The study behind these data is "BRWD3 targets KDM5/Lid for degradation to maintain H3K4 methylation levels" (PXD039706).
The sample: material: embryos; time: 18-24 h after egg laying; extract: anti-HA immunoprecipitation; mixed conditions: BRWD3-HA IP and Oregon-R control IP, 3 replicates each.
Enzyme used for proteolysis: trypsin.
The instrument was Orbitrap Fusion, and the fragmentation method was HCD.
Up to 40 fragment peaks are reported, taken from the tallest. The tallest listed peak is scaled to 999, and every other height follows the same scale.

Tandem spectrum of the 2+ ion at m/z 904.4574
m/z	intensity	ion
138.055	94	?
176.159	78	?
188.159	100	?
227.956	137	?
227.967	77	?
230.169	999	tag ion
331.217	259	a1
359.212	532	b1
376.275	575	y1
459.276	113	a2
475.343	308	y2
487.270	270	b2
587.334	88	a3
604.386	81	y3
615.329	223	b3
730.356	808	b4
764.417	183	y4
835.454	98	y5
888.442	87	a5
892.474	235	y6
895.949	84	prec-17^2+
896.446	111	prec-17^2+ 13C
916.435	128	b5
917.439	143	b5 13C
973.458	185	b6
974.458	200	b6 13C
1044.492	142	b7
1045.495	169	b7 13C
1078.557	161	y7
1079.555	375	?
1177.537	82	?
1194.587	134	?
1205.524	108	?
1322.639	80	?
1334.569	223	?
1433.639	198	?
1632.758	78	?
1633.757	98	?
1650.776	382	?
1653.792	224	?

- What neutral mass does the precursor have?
  1806.900 Da; that is (m/z − 1.00728) times 2.

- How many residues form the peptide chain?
  Length: 11 residues.

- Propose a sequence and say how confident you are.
  [TMT6plex]-EQQDWGAC[Carbamidomethyl]EVK[TMT6plex]
Reliability: almost certain
Also possible: n/a

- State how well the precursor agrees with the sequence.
  +1.4 ppm, based on a calculated m/z of 904.4561.